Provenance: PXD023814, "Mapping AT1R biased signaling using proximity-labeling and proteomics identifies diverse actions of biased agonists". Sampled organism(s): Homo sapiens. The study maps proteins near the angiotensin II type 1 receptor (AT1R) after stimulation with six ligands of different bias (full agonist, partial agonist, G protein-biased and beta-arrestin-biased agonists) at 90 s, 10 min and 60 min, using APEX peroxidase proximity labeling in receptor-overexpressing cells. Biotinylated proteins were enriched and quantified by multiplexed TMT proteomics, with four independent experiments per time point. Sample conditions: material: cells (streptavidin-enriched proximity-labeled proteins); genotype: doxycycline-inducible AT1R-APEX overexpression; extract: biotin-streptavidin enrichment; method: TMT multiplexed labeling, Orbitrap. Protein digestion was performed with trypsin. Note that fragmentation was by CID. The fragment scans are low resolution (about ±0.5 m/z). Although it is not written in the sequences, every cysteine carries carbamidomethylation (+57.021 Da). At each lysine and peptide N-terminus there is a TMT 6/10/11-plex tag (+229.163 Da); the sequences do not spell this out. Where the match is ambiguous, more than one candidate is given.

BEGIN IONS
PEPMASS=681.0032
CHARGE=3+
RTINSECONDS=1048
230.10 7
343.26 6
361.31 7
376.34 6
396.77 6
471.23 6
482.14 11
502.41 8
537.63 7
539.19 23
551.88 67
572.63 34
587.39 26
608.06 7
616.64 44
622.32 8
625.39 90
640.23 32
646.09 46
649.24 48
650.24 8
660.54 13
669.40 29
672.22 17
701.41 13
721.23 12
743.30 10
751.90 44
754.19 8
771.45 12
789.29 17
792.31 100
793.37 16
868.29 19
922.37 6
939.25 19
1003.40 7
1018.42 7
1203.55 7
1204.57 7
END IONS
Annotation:
230.10  y3-H2O
396.77  b5 2+
482.14  y5
502.41  b7 2+
539.19  y6
551.88  b8 2+
587.39  b9 2+
625.39  y13 2+
640.23  y7
660.54  y14 2+
701.41  b11 2+
721.23  b4
743.30  b12-H2O 2+ or b12-NH3 2+
751.90  b12 2+
754.19  y8
771.45  b13-H2O 2+
792.31  b5
793.37  b5 isotope
868.29  y9
922.37  y10-NH3
939.25  y10
1003.40  b7
What it could be:
* YQEAAPNVANNTGPHAAS - 0.99
Formula: C84[13C]4H134N25[15N]O30; Precursor mass error: +0.7 ppm; Cleavages seen: 9 of 17; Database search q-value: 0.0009; Protein: Catenin delta-1 (CTNND1, O60716); Residues: 600-617; Precursor neutral mass: 2039.988 Da; Termini: one end was not made by the enzyme; Order taken from the database: Y1-A4, P6-N7, P14-S18